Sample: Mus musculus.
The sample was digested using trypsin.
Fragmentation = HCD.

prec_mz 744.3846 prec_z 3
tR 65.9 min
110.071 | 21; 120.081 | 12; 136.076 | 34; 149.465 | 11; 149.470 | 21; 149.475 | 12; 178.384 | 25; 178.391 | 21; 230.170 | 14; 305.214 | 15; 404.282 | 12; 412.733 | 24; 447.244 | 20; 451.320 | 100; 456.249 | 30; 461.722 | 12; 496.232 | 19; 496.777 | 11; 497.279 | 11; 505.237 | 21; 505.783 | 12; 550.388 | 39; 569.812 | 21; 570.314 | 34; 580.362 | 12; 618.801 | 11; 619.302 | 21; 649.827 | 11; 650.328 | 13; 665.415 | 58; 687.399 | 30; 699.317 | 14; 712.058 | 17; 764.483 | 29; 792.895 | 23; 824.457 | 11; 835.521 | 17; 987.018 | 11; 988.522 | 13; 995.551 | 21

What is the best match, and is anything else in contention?
(tmtpro)-S(ph)ALEHSVQC(cam)AVDVK(tmtpro)
Reliability: confident

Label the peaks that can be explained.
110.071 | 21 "imm(H)"; 120.081 | 12 "none"; 136.076 | 34 "none"; 149.465 | 11 "none"; 149.470 | 21 "none"; 149.475 | 12 "none"; 178.384 | 25 "none"; 178.391 | 21 "none"; 230.170 | 14 "none"; 305.214 | 15 "cleaved tag"; 404.282 | 12 "none"; 412.733 | 24 "b5-H3PO4++"; 447.244 | 20 "none"; 451.320 | 100 "y1"; 456.249 | 30 "b6-H3PO4++"; 461.722 | 12 "b5++"; 496.232 | 19 "b6-H2O++"; 496.777 | 11 "none"; 497.279 | 11 "none"; 505.237 | 21 "b6++"; 505.783 | 12 "b7-H3PO4++"; 550.388 | 39 "y2"; 569.812 | 21 "b8-H3PO4++"; 570.314 | 34 "none"; 580.362 | 12 "none"; 618.801 | 11 "b8++"; 619.302 | 21 "none"; 649.827 | 11 "b9-H3PO4++"; 650.328 | 13 "b9-H3PO4++ M+1"; 665.415 | 58 "y3"; 687.399 | 30 "b4-H3PO4"; 699.317 | 14 "none"; 712.058 | 17 "none"; 764.483 | 29 "y4"; 792.895 | 23 "none"; 824.457 | 11 "b5-H3PO4"; 835.521 | 17 "y5"; 987.018 | 11 "none"; 988.522 | 13 "none"; 995.551 | 21 "y6"

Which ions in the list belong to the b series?
b5, b6 and b8.

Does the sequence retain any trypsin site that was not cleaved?
No missed sites.